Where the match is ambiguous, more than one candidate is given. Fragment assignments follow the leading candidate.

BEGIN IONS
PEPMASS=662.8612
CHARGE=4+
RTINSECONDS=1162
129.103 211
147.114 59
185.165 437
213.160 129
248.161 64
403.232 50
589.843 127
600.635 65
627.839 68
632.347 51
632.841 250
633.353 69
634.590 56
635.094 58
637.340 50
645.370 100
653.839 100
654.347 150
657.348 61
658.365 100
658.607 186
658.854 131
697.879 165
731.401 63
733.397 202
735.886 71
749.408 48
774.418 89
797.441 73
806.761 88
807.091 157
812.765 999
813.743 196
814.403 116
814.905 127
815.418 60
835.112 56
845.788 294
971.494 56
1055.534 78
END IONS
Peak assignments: 147.114 (y1+), 403.232 (y5+), 637.340 (y7+), 589.843 (y12++), 697.879 (y14++), 733.397 (y15++), 797.441 (y16++), 731.401 (y21+++), 774.418 (y22+++), 812.765 (y23+++), 845.788 (y24+++), 634.590 (y24++++), 213.160 (b2+), 1055.534 (b9+), 627.839 (b11++), 735.886 (b13++), 749.408 (b20+++), 129.103 (y1-H2O+), 185.165 (a2+), 658.365 (prec-H2O++++), 658.607 (prec-NH3++++), 658.854 (prec-NH3++++ isotope)
Call: LVDEARELEKATDAVSRKPHAGAGK
ID confidence: 0.90
Modifications: none
Formula: C112H190N36O38
Theoretical neutral mass: 2647.4042 Da
Share of listed intensity explained: 67%
Neutral mass: 2647.416 Da

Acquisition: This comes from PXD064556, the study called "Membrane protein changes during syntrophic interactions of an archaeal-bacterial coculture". Organisms in this study: Nitratidesulfovibrio vulgaris str. Hildenborough and Methanococcus maripaludis S2. Sample conditions: treatment: monoculture; material: whole cells; medium: CCMA medium, anaerobic, 37 °C; time: stationary phase. Protein cleavage by trypsin. Acquisition details: instrument Orbitrap Exploris 480, fragmentation HCD.